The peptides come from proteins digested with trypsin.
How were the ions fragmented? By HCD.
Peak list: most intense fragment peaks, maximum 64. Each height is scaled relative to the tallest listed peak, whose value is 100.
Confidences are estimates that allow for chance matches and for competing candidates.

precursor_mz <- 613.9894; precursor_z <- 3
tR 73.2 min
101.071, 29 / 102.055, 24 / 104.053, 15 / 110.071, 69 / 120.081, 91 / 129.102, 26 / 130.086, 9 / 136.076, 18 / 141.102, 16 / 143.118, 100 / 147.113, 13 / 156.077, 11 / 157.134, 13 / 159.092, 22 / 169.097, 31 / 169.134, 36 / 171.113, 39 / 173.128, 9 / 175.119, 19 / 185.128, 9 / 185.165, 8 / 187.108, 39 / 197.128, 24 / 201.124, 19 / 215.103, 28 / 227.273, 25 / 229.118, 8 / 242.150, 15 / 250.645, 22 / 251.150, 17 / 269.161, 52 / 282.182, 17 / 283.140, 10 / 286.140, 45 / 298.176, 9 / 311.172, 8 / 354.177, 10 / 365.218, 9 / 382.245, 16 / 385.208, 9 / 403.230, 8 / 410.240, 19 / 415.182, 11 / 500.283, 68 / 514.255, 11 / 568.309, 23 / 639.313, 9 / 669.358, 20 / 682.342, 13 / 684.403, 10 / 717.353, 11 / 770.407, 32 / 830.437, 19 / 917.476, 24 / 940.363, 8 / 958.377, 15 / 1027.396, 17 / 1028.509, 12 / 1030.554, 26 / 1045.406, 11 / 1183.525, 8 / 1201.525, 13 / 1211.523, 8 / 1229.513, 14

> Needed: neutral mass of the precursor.
Subtract 1.00728 from the m/z and multiply the result by 3: 1838.946 Da.

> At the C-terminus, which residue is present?
L/I, that is, leucine or isoleucine.

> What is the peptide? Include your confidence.
AVDVEPALQFTTGELHL
Match confidence: 99%

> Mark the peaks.
- y2, 269.161
- y3, 382.245
- y5, 568.309
- y6, 669.358
- y7, 770.407
- y8, 917.476
- b2, 171.113
- b3, 286.140
- b4, 385.208
- b5, 514.255
- b7, 682.342
- y2-H2O, 251.150
- y9-NH3, 1028.509
- a2, 143.118
- int. PAL, 282.182
- int. PALQ, 410.240
- immonium Q, 101.071
- immonium E, 102.055
- immonium H, 110.071
- immonium F, 120.081

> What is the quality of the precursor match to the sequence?
That is an error of +2.7 ppm, since the calculated m/z is 613.9878.

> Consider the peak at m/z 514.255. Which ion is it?
The peak at m/z 514.255 is b5: the first 5 residues (AVDVE), charge 1+.

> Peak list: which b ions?
b2, b3, b4, b5 and b7.